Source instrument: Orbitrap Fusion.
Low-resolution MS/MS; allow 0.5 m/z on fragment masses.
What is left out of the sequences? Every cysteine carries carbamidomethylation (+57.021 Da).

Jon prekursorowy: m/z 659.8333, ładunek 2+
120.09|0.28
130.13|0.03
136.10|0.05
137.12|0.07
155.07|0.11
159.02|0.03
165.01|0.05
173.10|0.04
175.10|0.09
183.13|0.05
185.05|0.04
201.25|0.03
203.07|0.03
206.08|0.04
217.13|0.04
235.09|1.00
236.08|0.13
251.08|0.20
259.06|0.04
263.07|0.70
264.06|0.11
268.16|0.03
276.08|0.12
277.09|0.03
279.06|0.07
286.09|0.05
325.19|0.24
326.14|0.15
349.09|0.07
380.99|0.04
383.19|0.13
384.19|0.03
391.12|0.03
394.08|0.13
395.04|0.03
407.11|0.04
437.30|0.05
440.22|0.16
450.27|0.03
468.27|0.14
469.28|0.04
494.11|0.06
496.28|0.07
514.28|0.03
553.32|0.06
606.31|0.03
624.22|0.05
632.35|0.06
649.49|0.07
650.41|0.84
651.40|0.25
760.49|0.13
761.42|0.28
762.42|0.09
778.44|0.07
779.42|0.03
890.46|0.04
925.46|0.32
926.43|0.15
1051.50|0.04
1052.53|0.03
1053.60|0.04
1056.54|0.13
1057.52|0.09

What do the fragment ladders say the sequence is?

The precursor appears at m/z 659.8333 with charge 2+; its neutral mass is 1317.652 Da.

With water plus a proton (19.018) as the starting point, the y ladder from the C-terminus reads:
y(n) 155.07: +136.05 = a gap that this step does not resolve
y(n) 268.16: +113.09 = L/I
y(n) 325.19: +57.03 = G
y(n) 440.22: +115.03 = D
y(n) 553.32: +113.10 = L/I
y(n) 650.41: +97.09 = P
y(n) 778.44: +128.03 = K/Q
y(n) 925.46: +147.02 = F
y(n) 1056.54: +131.08 = M
The whole peptide (MH+) lies 262.12 above the last y ion, matching a gap that could be D + F, or D + M(+15.99), or M + M, or V + Y

Beginning at a proton (1.007), read the b ions from the N-terminus:
b2 263.07: +262.06 = a gap that could be D + F, or D + M(+15.99), or M + M, or V + Y
b3 394.08: +131.01 = M
b(n) 1051.50: +657.42 = a gap that this step does not resolve
The whole peptide (MH+ - H2O) lies 249.15 above the last b ion, matching a gap that this step does not resolve

Reading, N- to C-terminus: [gap 262.06]MF(K/Q)PLDGL[gap 136.05] (unresolved stretches are given as masses). Mass does not tell L from I, so L stands for either.

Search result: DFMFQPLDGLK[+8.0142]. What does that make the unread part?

Gap 262.06 -> DF (262.095)
Gap 136.05 -> K[+8.0142] (136.109)
The peptide's calculated mass is 1317.652 Da.

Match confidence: secure
Annotation:
120.09: immonium F
137.12: y1-H2O
155.07: y1
235.09: a2
251.08: y2-NH3
263.07: b2
268.16: y2
325.19: y3
394.08: b3
395.04: b3 M+1
440.22: y4
553.32: y5
632.35: y6-H2O
650.41: y6
651.40: y6 M+1
760.49: y7-H2O
761.42: y7-NH3
762.42: y7-NH3 M+1
778.44: y7
779.42: y7 M+1
925.46: y8
926.43: y8 M+1
1051.50: b9
1052.53: b9 M+1
1056.54: y9
1057.52: y9 M+1